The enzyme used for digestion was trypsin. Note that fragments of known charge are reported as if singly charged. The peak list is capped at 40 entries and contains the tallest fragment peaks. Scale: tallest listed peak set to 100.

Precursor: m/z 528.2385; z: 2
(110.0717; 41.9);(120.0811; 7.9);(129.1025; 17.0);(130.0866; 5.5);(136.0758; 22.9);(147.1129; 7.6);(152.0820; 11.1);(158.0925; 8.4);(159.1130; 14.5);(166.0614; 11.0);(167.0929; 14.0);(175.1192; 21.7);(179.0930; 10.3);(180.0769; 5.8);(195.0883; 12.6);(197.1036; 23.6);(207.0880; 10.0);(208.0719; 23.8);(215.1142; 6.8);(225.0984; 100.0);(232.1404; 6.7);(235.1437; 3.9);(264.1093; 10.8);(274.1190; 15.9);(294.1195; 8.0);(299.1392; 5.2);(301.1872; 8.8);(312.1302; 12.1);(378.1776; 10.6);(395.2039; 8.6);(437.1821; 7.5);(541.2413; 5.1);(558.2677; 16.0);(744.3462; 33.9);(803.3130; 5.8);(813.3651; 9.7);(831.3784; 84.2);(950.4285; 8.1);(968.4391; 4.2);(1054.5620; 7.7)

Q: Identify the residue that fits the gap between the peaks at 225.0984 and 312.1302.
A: Subtraction gives 87.0318, which matches the residue mass of serine (S) (87.0320).

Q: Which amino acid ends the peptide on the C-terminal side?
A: That is arginine (R).

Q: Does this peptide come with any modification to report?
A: None to report.

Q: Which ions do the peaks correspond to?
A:
175.1192,y(1)
232.1404,y(2)
395.2039,y(3)
558.2677,y(4)
744.3462,y(5)
831.3784,y(6)
968.4391,y(7)
225.0984,b(2)
312.1302,b(3)
158.0925,y(1)-NH3
215.1142,y(2)-NH3
378.1776,y(3)-NH3
541.2413,y(4)-NH3
813.3651,y(6)-H2O
950.4285,y(7)-H2O
207.0880,b(2)-H2O
294.1195,b(3)-H2O
197.1036,a(2)
274.1190,SW internal
437.1821,SWY internal
110.0717,immonium H
136.0758,immonium Y

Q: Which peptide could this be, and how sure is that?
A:
  SHSWYYGR, confident, 99%

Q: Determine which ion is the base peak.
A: Peak at m/z 225.0984, assigned b(2): the first 2 residues (SH), charge 1+.

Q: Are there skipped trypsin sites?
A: Missed cleavages: none.